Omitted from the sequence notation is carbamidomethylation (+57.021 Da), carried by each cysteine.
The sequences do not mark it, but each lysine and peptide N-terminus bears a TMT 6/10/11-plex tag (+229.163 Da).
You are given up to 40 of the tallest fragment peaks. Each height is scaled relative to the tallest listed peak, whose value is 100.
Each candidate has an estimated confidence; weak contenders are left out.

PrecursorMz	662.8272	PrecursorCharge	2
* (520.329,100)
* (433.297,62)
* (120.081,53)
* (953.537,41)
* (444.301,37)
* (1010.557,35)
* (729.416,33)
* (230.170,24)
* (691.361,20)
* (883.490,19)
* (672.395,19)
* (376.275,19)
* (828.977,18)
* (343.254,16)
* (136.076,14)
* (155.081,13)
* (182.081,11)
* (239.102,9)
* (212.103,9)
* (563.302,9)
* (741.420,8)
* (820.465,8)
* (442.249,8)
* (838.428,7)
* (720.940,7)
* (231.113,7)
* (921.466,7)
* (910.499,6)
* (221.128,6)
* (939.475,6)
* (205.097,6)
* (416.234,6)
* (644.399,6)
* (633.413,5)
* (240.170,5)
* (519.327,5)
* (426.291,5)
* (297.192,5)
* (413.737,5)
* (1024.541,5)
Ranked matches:
- GEFQFTFGY | 95%
Elemental formula: C62[13C]4H86N11[15N]O17 | Theoretical neutral mass: 1323.6338 Da | Mass error: +4.5 ppm | Source protein: Outer membrane homotrimeric porin (DQK91_00960, A0A6P1ZL49) | Organism: Oceanidesulfovibrio marinus | Specificity: one end was not made by the enzyme
Interpreted peaks: y1 182.081, y2 239.102, b2 416.234, b3 563.302, b4 691.361, b5 838.428, b6 939.475, b6-18 921.466, Imm-F 120.081, Imm-Y 136.076, whole tag 230.170

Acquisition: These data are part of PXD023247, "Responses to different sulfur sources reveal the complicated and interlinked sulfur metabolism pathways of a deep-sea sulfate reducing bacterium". The sample comes from Oceanidesulfovibrio marinus. The sample: run type: fraction series; strain: CS1; material: cells. Proteolysis: trypsin. These are HCD spectra acquired on Q Exactive Plus.